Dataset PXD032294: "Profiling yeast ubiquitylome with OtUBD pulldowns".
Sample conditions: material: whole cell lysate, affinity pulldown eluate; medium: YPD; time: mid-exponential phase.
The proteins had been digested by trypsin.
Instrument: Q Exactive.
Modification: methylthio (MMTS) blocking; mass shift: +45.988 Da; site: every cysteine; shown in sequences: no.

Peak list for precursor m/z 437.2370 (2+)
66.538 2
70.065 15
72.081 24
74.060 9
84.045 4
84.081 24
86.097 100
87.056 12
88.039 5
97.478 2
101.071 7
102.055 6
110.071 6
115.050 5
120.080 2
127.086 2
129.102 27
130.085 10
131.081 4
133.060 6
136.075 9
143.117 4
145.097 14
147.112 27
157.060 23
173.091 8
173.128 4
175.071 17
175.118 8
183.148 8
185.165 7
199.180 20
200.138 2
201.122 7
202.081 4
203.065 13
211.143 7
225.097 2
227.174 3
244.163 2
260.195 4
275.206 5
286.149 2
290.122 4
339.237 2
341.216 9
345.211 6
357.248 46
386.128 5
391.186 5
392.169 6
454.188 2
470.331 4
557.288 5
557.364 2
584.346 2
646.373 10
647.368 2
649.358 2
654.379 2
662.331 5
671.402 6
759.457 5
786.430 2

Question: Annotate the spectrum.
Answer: 147.11 = y1, 260.20 = y2, 357.25 = y3, 470.33 = y4, 557.36 = y5, 671.40 = y6, 786.43 = y7, 203.07 = b2, 129.10 = y1-H2O, 130.09 = y1-NH3, 339.24 = y3-H2O, 654.38 = y6-NH3, 386.13 = b4-H2O, 175.07 = a2, 173.13 = int. SI-CO, 183.15 = int. IP-CO, 201.12 = int. SI, 202.08 = int. NS, 211.14 = int. IP, 70.07 = Imm-P, 84.08 = Imm-K-NH3, 86.10 = Imm-L/I, 87.06 = Imm-N, 88.04 = Imm-D

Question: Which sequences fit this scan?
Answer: SDNSIPIK (prob. 99%)

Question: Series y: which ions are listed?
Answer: y1, y2, y3, y4, y5, y6 and y7.

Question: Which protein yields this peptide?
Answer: Ubiquitin ligase-binding protein BUL1 (BUL1, P48524), residues 747 to 754; it is shared, with other genes numbering 1.

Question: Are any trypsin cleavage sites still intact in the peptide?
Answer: No site was missed.

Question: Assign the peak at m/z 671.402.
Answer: The signal at m/z 671.402 corresponds to y6, namely the last 6 residues (NSIPIK), charge 1+.